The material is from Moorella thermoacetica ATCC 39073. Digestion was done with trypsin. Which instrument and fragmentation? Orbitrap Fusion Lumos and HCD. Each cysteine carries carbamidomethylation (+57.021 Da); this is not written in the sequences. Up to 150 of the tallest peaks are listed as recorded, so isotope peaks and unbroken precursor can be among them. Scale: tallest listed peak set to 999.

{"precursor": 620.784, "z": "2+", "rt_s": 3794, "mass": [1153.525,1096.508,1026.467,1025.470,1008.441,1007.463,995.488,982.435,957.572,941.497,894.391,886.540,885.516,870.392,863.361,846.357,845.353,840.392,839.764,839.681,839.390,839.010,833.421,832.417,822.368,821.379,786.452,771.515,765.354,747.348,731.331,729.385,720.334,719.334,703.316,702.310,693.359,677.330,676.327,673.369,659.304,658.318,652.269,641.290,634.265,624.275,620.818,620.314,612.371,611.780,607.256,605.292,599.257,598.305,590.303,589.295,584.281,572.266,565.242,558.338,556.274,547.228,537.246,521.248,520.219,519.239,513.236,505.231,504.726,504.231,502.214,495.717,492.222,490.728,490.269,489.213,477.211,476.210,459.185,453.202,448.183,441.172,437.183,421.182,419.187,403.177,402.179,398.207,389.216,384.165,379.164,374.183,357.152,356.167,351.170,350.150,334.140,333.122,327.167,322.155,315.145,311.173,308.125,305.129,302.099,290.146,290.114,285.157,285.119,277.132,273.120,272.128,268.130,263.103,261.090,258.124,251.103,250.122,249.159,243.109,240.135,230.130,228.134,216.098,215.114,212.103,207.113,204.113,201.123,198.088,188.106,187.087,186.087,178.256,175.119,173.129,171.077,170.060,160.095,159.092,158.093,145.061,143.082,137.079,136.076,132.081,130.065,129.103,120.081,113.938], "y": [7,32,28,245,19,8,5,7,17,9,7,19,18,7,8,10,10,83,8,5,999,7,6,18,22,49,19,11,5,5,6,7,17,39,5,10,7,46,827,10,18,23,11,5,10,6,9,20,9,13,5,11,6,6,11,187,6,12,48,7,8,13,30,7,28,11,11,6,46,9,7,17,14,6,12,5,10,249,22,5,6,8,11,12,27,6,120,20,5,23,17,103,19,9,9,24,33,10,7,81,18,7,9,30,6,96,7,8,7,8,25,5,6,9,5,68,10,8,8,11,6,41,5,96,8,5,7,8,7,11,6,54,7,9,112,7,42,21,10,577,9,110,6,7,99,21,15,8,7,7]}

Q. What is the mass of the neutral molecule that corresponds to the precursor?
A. 1239.553 Da. Working: subtract the proton mass 1.00728 from the m/z, then multiply by 2.

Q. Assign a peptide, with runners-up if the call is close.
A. SGAWYSLGEDR (high, 99%)

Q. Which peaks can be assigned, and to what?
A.
175.119 → y1
290.146 → y2
419.187 → y3
476.210 → y4
589.295 → y5
676.327 → y6
839.390 → y7
1025.470 → y8
513.236 → y8²⁺
1096.508 → y9
1153.525 → y10
145.061 → b2
216.098 → b3
402.179 → b4
565.242 → b5
652.269 → b6
765.354 → b7
158.093 → y1-NH3
273.120 → y2-NH3
459.185 → y4-NH3
572.266 → y5-NH3
658.318 → y6-H2O
659.304 → y6-NH3
821.379 → y7-H2O
1007.463 → y8-H2O
1008.441 → y8-NH3
504.231 → y8-H2O²⁺
504.726 → y8-NH3²⁺
198.088 → b3-H2O
384.165 → b4-H2O
547.228 → b5-H2O
634.265 → b6-H2O
747.348 → b7-H2O
188.106 → a3
374.183 → a4
537.246 → a5
624.275 → a6
611.780 → precursor-H2O²⁺
173.129 → internal SL-CO
201.123 → internal SL
230.130 → internal AW-CO
251.103 → internal YS
258.124 → internal AW
302.099 → internal GED
315.145 → internal GAW
322.155 → internal WY-CO
350.150 → internal WY
437.183 → internal WYS
136.076 → Y immonium
159.092 → W immonium
137.079 → Y immonium iso1
160.095 → W immonium iso1
477.211 → y4 iso1
505.231 → y8-NH3²⁺ iso1
590.303 → y5 iso1
677.330 → y6 iso1
840.392 → y7 iso1
1026.467 → y8 iso1

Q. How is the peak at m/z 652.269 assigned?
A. m/z 652.269 represents b6, namely the first 6 residues (SGAWYS), charge 1+.